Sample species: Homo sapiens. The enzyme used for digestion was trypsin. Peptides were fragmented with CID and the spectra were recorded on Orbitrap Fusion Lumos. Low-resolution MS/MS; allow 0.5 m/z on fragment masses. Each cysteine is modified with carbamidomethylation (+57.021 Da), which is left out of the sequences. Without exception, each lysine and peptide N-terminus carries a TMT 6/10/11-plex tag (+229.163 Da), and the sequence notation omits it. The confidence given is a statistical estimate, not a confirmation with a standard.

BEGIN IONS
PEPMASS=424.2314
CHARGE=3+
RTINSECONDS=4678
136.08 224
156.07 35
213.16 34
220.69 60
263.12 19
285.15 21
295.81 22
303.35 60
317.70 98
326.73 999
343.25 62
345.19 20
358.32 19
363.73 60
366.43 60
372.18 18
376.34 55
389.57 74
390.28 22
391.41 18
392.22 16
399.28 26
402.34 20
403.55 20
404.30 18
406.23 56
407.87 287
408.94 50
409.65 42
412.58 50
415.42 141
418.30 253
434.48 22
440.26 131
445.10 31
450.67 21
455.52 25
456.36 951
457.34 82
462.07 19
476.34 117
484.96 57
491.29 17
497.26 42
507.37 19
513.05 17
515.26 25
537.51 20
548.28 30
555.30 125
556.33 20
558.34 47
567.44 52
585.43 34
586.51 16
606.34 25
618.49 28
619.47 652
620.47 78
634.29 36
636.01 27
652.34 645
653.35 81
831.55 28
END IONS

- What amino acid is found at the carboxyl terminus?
  Residue: histidine (H).

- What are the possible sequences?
  LLYPDHFH - confident

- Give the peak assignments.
  immonium Y 136.08, y(1) 156.07, y(3) 2+ 220.69, y(2)-H2O 285.15, y(5)-H2O 2+ 317.70, y(5) 2+ 326.73, b(1) 343.25, precursor-H2O 3+ 418.30, y(3) 440.26, b(2) 456.36, b(2) M+1 457.34, b(6) 2+ 484.96, y(4) 555.30, y(4) M+1 556.33, b(7) 2+ 558.34, b(3) 619.47, b(3) M+1 620.47, y(5)-H2O 634.29, y(5) 652.34, y(5) M+1 653.35, b(5) 831.55

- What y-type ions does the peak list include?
  y1, y3, y4 and y5.

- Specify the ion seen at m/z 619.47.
  Ion: b(3). m/z: 619.47. Corresponds to the first 3 residues (LLY), charge 1+.